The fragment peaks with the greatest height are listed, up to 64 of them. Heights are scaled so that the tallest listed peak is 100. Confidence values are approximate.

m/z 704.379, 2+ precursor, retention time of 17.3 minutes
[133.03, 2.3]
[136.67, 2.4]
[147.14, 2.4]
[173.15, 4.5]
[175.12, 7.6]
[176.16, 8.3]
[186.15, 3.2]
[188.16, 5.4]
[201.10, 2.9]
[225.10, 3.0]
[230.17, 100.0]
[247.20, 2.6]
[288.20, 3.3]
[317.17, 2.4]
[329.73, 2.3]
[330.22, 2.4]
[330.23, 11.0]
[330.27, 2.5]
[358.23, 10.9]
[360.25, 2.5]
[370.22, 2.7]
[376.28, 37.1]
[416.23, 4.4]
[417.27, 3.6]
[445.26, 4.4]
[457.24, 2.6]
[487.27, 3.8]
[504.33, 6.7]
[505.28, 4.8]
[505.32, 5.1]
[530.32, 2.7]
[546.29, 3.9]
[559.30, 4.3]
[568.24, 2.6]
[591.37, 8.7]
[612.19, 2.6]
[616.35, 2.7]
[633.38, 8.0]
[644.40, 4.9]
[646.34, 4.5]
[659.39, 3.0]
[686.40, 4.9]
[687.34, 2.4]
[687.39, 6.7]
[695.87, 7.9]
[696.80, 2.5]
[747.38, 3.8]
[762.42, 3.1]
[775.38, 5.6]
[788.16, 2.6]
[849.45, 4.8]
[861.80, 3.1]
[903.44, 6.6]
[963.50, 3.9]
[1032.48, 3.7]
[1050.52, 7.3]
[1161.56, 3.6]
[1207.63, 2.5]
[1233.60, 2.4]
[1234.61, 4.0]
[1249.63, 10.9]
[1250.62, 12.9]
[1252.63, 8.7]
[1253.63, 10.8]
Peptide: [TMT6plex]-QSNSEQEK[TMT6plex]
Assignment confidence: near certain
Modifications: a TMT 6/10/11-plex tag on the N-terminus and a TMT 6/10/11-plex tag on K8
Elemental formula: C52[13C]8H100N14[15N]2O22
Theoretical neutral mass: 1406.7407 Da
Matched intensity: 55%
Species: Mus musculus
Order not fixed by the main ion series: none
What each peak is: 230.17 is whole tag; 376.28 is y1; 330.23 is a1; 358.23 is b1; 633.38 is y3; 695.87 is parent-NH3²⁺; 1050.52 is y7; 903.44 is b6; 775.38 is b5; 505.32 is y2; 849.45 is y5; 646.34 is b4; 445.26 is b2; 559.30 is b3; 963.50 is y6; 747.38 is a5; 1032.48 is b7; 417.27 is a2; 762.42 is y4; 616.35 is y3-NH3

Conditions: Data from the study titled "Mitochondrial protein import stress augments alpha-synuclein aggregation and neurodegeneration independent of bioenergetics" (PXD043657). This sample is of Mus musculus origin. Sample conditions: material: spinal cord, Triton X-100 insoluble fraction; extract: 0.5% Triton X-100 insoluble fraction. Enzymatic digestion was performed using trypsin. Data acquired on Orbitrap Fusion Lumos.